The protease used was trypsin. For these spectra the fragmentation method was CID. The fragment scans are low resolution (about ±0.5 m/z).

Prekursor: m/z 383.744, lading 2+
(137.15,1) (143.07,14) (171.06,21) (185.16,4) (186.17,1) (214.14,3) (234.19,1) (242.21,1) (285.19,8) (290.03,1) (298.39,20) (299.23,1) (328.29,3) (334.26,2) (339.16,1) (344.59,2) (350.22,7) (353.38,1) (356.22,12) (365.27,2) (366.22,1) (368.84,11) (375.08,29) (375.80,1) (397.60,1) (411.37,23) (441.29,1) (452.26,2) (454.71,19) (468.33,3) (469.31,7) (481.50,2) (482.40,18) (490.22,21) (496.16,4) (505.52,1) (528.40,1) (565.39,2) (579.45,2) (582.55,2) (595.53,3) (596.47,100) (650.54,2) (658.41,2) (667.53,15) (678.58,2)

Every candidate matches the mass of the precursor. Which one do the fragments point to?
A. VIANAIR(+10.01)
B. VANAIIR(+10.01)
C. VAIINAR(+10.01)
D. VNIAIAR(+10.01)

B fits best. Totals of matched b and y ions: 8 for A, 12 for B, 9 for C and 6 for D.

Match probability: 99%
What each peak is: a2 (143.07) | b2 (171.06) | y1 (185.16) | b3 (285.19) | y2 (298.39) | a4 (328.29) | b4 (356.22) | precursor-H2O++ (375.08) | y3 (411.37) | b5 (469.31) | y4 (482.40) | b6-NH3 (565.39) | y5-NH3 (579.45) | b6 (582.55) | y5 (596.47) | y6 (667.53)